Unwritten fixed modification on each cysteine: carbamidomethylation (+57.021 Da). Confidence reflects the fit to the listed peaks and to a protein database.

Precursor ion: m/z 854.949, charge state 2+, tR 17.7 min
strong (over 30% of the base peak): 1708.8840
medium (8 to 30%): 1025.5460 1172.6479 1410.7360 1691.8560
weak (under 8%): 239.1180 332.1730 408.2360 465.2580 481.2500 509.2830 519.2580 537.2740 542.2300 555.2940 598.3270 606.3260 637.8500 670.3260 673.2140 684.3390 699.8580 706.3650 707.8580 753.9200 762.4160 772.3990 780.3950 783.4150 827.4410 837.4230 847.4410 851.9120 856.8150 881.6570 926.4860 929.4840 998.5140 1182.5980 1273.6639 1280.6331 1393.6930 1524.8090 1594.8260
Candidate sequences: {"NAIHTFVQSGSHLAAR": "secure"}
PTMs: none; Theoretical neutral mass: 1707.8805 Da; Protein: Catalase (CAT, P04040); Protein positions: 507-522; Taxon: Homo sapiens; Order not fixed by the main ion series: Q8-S9, G10-R16
Ions assigned: y9 926.4860, y10 1025.5460, y12 1273.6639, y13 1410.7360, y14²⁺ 762.4160, y15 1594.8260, b5 537.2740, b6 684.3390, b7 783.4150, b9 998.5140, y13-NH3 1393.6930, b5-H2O 519.2580, a5 509.2830, p 1708.8840

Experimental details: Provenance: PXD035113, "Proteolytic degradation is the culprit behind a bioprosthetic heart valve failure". Origin (species): Homo sapiens. Enzymatic digestion was performed using trypsin. Spectra from maXis.